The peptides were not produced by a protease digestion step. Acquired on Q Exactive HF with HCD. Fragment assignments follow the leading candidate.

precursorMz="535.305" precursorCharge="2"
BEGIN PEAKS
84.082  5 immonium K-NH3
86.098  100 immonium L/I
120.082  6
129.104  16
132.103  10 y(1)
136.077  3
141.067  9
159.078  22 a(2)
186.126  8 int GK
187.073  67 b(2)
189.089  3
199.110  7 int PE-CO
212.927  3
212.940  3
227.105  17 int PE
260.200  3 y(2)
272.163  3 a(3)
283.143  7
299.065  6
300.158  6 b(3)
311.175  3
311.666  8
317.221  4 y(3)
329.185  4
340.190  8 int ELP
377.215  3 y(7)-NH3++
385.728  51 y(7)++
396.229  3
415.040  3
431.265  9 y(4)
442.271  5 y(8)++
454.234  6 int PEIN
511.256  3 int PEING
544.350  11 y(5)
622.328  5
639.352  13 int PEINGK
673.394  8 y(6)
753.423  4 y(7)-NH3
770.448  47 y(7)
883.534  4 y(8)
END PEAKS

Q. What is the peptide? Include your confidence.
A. GELPEINGKL, probability 0.99

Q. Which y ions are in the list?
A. y1, y2, y3, y4, y5, y6, y7 and y8.

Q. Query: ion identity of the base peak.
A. The ion immonium L/I accounts for m/z 86.098: the immonium ion of leucine or isoleucine.

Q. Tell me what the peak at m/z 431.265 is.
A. mz=431.265; ion=y(4); description=the last 4 residues (NGKL), charge 1+